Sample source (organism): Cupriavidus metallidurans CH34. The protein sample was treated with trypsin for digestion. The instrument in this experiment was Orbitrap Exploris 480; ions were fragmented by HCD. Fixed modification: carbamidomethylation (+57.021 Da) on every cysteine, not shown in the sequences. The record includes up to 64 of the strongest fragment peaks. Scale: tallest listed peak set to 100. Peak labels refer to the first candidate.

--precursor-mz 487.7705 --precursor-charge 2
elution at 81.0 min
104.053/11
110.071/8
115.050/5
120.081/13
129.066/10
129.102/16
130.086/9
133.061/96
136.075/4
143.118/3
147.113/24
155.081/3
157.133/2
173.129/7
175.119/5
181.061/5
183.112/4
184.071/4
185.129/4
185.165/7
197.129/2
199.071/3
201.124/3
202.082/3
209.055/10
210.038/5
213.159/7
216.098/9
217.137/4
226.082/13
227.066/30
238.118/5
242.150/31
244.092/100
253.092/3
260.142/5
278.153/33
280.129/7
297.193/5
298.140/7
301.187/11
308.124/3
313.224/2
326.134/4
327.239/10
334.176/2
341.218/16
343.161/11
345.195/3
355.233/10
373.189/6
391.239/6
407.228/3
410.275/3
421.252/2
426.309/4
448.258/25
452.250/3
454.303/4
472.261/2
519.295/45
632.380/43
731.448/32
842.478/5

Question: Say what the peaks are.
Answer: imm(M) = 104.05, int(AG) = 129.07, y1-H2O = 129.10, y1-NH3 = 130.09, y1 = 147.11, int(IA-CO) = 157.13, int(IA) = 185.13, int(VI-CO) = 185.17, int(VI) = 213.16, a2 = 216.10, b2-H2O = 226.08, b2-NH3 = 227.07, int(IAG) = 242.15, b2 = 244.09, y2-H2O = 260.14, y2 = 278.15, b3-NH3 = 326.13, int(QVI) = 341.22, b3 = 343.16, int(IAGL) = 355.23, int(AGLM) = 373.19, y3 = 391.24, y4 = 448.26, y5 = 519.30, y6 = 632.38, y7 = 731.45, y8-NH3 = 842.48

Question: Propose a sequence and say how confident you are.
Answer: DQVIAGLMK - 99%

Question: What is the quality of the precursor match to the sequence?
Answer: The theoretical value, m/z 487.7706, yields a relative error of -0.2 ppm.

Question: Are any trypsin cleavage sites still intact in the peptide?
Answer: Zero.